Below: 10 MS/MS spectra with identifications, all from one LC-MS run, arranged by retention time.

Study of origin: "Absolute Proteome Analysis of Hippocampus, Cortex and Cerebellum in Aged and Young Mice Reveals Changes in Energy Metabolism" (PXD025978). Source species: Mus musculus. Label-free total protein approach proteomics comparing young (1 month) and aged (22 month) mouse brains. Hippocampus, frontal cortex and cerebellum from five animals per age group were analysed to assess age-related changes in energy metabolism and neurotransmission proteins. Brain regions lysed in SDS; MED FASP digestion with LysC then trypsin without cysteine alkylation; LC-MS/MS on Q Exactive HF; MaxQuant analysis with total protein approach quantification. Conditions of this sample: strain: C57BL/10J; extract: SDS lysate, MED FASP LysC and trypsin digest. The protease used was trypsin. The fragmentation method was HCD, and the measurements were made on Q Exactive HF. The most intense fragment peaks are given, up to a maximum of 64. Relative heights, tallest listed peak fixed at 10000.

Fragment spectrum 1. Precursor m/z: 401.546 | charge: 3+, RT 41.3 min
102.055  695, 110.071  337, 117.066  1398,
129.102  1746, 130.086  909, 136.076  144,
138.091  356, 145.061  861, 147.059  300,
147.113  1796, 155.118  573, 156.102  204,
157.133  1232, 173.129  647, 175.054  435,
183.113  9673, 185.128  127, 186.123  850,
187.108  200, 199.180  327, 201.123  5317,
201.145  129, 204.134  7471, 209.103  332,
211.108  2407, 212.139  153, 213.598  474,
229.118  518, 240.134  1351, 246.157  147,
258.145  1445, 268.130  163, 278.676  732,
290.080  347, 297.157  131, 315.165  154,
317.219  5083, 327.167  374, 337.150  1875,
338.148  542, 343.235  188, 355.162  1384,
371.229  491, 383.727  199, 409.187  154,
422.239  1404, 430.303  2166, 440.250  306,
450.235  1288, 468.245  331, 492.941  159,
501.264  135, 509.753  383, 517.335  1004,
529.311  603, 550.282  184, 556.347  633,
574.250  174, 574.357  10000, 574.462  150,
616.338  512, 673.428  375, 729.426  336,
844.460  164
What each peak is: {"y1 +K": 147.113, "y4 +PRE": 529.311, "y5 +S": 616.338, "y6 +L": 729.426, "y7 +D": 844.460, "y9(2+) +CA": 509.753, "b2 +AL": 185.128, "y1-H2O": 129.102, "y1-NH3": 130.086, "y2-H2O": 258.145, "a2": 157.133, "Imm-E": 102.055}
Possible sequences:
* ALCADLSPREK - 90%
Modifications: none

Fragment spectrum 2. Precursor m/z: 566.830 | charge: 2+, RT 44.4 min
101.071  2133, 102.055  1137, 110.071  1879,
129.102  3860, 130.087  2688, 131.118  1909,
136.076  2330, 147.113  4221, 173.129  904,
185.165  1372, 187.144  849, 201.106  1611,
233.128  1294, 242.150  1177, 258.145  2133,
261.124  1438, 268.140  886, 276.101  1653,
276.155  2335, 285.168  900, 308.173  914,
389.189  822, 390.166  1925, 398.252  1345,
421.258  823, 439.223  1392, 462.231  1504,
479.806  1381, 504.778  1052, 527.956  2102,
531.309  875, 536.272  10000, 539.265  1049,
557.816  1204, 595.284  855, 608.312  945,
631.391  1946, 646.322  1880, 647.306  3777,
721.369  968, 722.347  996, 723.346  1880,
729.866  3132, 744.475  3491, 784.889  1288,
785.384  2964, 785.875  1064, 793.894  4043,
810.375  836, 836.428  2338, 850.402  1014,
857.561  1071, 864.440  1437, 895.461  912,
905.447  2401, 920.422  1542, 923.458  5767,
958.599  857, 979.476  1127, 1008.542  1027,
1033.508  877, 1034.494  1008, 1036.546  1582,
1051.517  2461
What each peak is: {"y1 +K": 147.113, "y6": 631.391, "y7 +L": 744.475, "y8 +I": 857.561, "y9 +T": 958.599, "y9(2+)": 479.806, "y10(2+) +C": 531.309, "b3 +ACT": 276.101, "b4 +I": 389.189, "y1-H2O": 129.102, "y1-NH3": 130.087, "prec-H2O(2+)": 557.816}
Possible sequences:
* ACTILLRGASK - 99%
Modifications: none

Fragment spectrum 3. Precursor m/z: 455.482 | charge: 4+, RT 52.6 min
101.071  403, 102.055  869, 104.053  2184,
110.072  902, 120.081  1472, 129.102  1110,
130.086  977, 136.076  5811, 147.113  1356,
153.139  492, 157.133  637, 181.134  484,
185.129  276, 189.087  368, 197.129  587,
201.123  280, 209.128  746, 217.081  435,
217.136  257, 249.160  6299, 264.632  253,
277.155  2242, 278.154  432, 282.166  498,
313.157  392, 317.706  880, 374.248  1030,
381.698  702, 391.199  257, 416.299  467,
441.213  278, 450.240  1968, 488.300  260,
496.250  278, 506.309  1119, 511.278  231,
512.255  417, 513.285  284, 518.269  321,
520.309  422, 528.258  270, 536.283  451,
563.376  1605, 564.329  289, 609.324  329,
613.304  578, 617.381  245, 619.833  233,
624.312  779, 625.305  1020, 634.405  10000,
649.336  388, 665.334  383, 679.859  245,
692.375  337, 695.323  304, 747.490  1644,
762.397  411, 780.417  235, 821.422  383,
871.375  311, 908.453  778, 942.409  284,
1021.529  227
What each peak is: {"y1 +K": 147.113, "y4(2+) +PRY": 282.166, "y5 +E": 692.375, "y6 +E": 821.422, "y7 +S": 908.453, "y8 +L": 1021.529, "y8(2+)": 511.278, "y11(2+) +HTV": 679.859, "y1-H2O": 129.102, "y1-NH3": 130.086, "Imm-E": 102.055, "Imm-M": 104.053, "Imm-H": 110.072, "Imm-Y": 136.076}
Possible sequences:
* MSEIHTVLSEEPRYK - 99%
Modifications: none

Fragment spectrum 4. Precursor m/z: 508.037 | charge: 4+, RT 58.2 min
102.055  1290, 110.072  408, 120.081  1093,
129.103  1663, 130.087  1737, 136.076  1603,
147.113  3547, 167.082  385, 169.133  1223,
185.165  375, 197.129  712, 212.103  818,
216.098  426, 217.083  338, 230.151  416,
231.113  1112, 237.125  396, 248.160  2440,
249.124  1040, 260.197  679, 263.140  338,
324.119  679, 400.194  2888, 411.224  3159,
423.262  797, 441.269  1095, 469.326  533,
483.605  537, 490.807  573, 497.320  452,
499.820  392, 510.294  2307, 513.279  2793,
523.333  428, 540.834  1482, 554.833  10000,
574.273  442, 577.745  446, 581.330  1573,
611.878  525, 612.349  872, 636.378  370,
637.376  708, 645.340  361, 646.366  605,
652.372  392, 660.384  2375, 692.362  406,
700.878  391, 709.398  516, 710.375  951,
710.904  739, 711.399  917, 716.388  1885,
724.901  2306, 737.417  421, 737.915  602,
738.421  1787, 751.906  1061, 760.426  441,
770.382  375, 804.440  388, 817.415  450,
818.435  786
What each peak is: {"y1 +K": 147.113, "y2 +T": 248.160, "y3 +Y": 411.224, "y4 +V": 510.294, "y5 +A": 581.330, "y6 +E": 710.375, "y12(2+)": 709.398, "b3 +RNE": 400.194, "b4 +L": 513.279, "b5 +V": 612.349, "b7(2+) +IR": 441.269, "b8(2+) +V": 490.807, "b9(2+) +Q": 554.833, "b11(2+) +PN": 660.384, "b12(2+) +E": 724.901, "b12(3+)": 483.605, "b13(2+) +A": 760.426, "y1-H2O": 129.103, "y1-NH3": 130.087, "y2-H2O": 230.151, "y6-H2O": 692.362, "y12-NH3(2+)": 700.878, "b12-NH3(2+)": 716.388, "b13-NH3(2+)": 751.906, "internal-PN": 212.103, "internal-VY": 263.140, "internal-IRVQ": 497.320, "Imm-E": 102.055, "Imm-Y": 136.076}
Possible sequences:
* RNELVIRVQPNEAVYTK - 99%
Modifications: none

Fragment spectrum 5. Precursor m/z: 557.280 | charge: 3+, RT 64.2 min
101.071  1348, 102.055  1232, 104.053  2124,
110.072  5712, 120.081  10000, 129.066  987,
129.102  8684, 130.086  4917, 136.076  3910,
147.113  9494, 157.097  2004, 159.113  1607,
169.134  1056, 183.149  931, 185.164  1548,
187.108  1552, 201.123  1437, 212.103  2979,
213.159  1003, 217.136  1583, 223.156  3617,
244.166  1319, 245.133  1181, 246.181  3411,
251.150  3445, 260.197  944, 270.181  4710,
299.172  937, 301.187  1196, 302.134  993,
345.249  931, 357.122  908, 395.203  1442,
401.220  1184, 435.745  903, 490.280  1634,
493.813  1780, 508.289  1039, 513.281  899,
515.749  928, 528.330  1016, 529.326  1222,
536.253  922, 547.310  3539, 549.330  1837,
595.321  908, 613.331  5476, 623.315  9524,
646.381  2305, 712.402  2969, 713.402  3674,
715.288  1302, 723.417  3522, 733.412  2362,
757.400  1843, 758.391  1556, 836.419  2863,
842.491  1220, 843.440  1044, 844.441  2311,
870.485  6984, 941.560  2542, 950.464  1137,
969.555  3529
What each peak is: {"y1 +K": 147.113, "y2 +V": 246.181, "y3 +V": 345.249, "y5 +SD": 547.310, "y6 +V": 646.381, "y7 +S": 733.412, "y8 +C": 836.419, "y9 +N": 950.464, "b2 +HI": 251.150, "b4 +GS": 395.203, "b5 +I": 508.289, "b6 +D": 623.315, "y1-H2O": 129.102, "y1-NH3": 130.086, "y10-NH3(2+)": 515.749, "b5-H2O": 490.280, "a2": 223.156, "a6": 595.321, "internal-VSD": 302.134, "Imm-H": 110.072}
Possible sequences:
* HIGSIDPNCSVSDVVK - 99%
Modifications: none
Probable second peptide in the scan: GVLMVGPPGTGK [z=2] - b2 157.097, b3 270.181, b4 401.220, y7 613.331, y8 712.402, y9 843.440

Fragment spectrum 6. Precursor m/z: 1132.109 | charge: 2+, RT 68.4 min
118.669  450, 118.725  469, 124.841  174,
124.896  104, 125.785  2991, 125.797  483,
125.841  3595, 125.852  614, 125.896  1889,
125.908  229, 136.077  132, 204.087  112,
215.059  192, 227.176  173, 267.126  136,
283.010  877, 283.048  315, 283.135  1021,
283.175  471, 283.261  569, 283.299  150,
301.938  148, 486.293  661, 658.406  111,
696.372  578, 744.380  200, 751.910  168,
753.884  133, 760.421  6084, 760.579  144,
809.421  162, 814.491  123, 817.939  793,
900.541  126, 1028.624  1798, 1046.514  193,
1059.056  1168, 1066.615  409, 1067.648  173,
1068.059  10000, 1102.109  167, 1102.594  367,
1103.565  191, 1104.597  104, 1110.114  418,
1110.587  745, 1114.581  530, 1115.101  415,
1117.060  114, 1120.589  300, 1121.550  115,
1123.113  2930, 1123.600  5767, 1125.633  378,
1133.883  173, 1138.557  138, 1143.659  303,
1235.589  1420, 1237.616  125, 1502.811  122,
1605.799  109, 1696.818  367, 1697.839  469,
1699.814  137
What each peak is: {"y5": 658.406, "y7 +GV": 814.491, "y9 +LT": 1028.624, "y10 +D": 1143.659, "y13(2+) +YGR": 760.421, "y14(2+) +D": 817.939, "b2 +LL": 227.176, "b7": 744.380, "b11": 1235.589, "b14(2+) +LTG": 753.884, "b15 +V": 1605.799, "b19(2+)": 1059.056, "y10-H2O": 1125.633, "y13-NH3": 1502.811, "y13-NH3(2+)": 751.910, "y14-NH3(2+)": 809.421, "prec-H2O(2+)": 1123.113, "prec-NH3(2+)": 1123.600, "Imm-Y": 136.077}
Possible sequences:
* LLVSSEDYGRDLTGVQNLRK - 90%
Modifications: none

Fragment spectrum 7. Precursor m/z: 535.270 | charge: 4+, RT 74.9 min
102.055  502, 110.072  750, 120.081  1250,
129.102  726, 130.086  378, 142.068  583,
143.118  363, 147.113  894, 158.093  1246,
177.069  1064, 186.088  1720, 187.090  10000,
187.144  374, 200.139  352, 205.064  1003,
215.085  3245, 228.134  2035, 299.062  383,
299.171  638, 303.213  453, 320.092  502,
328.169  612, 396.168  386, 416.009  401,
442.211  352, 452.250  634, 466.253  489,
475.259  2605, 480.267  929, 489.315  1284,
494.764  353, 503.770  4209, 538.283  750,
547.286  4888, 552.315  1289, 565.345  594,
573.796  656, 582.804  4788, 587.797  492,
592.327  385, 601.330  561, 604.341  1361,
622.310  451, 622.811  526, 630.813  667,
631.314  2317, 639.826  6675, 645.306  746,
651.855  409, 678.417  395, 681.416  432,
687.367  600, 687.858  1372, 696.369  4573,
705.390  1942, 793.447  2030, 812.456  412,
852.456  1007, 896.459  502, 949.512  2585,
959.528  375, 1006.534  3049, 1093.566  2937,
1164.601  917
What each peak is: {"y1 +K": 147.113, "y2 +R": 303.213, "y5 +HQL": 681.416, "y6 +M": 812.456, "y7 +F": 959.528, "y7(2+)": 480.267, "y9(2+) +EI": 601.330, "y10(2+) +T": 651.855, "y1-H2O": 129.102, "y1-NH3": 130.086, "y3-NH3(2+)": 200.139, "y9-H2O(2+)": 592.327, "b3-H2O": 396.168, "a1": 102.055, "Imm-H": 110.072, "Imm-F": 120.081}
Possible sequences:
* EFHFTSSTEIFMHQLRK - 90%
Modifications: none

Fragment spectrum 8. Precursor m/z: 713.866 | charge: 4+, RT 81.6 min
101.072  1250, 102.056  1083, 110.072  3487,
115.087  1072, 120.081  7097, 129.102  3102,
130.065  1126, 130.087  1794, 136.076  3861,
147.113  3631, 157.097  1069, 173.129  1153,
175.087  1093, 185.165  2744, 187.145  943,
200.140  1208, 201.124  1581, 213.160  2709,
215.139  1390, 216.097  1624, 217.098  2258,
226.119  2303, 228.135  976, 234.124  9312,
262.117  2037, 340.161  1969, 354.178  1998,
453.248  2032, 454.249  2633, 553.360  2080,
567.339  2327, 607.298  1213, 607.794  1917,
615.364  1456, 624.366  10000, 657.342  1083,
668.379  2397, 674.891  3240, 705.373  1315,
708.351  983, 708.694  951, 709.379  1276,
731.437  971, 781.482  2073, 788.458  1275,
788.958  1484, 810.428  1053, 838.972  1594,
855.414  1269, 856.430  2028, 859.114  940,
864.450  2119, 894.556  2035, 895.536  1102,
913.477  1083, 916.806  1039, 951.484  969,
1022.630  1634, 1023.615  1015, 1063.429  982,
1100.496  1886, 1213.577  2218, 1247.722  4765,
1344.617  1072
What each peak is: {"y1 +K": 147.113, "y4 +LRH": 553.360, "y5 +D": 668.379, "y6 +I": 781.482, "y7 +L": 894.556, "y8 +Q": 1022.630, "y10 +PQ": 1247.722, "y10(2+)": 624.366, "y11(2+) +T": 674.891, "y12(2+) +L": 731.437, "y13(2+) +N": 788.458, "y14(2+) +T": 838.972, "y15(2+) +I": 895.536, "y21(3+)": 864.450, "y22(3+) +F": 913.477, "b2 +NF": 262.117, "b8": 1063.429, "y1-H2O": 129.102, "y1-NH3": 130.087, "y9-NH3(2+)": 567.339, "y10-H2O(2+)": 615.364, "a2": 234.124, "prec(3+)": 951.484, "internal-IT-CO": 187.145, "internal-NL-CO": 200.140, "internal-IT": 215.139, "internal-TN": 216.097, "internal-PQ": 226.119, "internal-NL": 228.135, "internal-PQQ": 354.178, "Imm-Q": 101.072, "Imm-E": 102.056, "Imm-H": 110.072, "Imm-F": 120.081, "Imm-Y": 136.076, "y13(2+) M+1": 788.958}
Possible sequences:
* NFYNEHEEITNLTPQQLIDLRHK - 99%
Modifications: none

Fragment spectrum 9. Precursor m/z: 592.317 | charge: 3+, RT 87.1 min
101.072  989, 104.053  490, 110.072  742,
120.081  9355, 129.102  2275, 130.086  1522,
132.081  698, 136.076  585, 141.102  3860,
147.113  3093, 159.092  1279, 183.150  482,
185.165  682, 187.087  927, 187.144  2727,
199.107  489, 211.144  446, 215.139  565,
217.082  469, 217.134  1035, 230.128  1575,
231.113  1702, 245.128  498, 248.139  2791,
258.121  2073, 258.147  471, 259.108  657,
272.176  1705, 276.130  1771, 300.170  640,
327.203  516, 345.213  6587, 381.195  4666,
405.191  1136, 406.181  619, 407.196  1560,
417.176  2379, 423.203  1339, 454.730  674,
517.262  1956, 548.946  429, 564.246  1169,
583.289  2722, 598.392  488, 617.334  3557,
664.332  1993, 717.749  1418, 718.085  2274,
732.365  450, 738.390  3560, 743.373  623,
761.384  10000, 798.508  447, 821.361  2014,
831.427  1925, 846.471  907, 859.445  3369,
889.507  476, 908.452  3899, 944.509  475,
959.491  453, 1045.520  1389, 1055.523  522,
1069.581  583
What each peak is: {"y1 +K": 147.113, "y3 +ME": 407.196, "y5 +PI": 617.334, "y6 +D": 732.365, "y7 +V": 831.427, "y9 +GA": 959.491, "y14(2+)": 738.390, "b2 +LW": 300.170, "b9": 944.509, "y1-H2O": 129.102, "y1-NH3": 130.086, "y2-H2O": 258.147, "a2": 272.176, "internal-VGAV": 327.203, "Imm-M": 104.053, "Imm-F": 120.081, "Imm-W": 159.092}
Possible sequences:
* LWGGRFVGAVDPIMEK - 90%
Modifications: none
Probable second peptide in the scan: QFFPFGDPTK [z=2] - y3 345.213, b3 423.203, y5 517.262, y6 664.332, y7 761.384, y8 908.452, y9 1055.523

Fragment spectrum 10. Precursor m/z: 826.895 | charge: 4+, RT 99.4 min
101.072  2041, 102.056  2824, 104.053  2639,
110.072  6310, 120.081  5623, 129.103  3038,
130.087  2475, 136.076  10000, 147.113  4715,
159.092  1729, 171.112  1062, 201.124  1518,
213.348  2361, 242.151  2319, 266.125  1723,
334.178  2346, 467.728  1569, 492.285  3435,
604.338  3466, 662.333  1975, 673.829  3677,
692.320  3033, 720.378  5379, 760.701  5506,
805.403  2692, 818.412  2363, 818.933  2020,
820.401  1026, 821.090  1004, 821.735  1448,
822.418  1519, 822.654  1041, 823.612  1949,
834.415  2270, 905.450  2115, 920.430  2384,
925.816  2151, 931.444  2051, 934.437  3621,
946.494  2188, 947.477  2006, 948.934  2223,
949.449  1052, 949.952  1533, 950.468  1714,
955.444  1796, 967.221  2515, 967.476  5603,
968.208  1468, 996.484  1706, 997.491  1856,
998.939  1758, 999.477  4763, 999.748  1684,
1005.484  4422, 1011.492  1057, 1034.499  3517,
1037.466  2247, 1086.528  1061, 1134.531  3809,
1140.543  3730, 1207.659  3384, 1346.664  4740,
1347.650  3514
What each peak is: {"y1 +K": 147.113, "y4 +PTF": 492.285, "y6 +PM": 720.378, "y7 +N": 834.415, "y8 +A": 905.450, "y9 +E": 1034.499, "b2 +IG": 171.112, "b18(2+)": 931.444, "y1-H2O": 129.103, "y1-NH3": 130.087, "prec-NH3(4+)": 822.654, "internal-GAL": 242.151, "Imm-E": 102.056, "Imm-M": 104.053, "Imm-F": 120.081, "Imm-Y": 136.076}
Possible sequences:
* IGTAEPDYGALYEGRNPGFYVEANPMPTFK - 90%
Modifications: none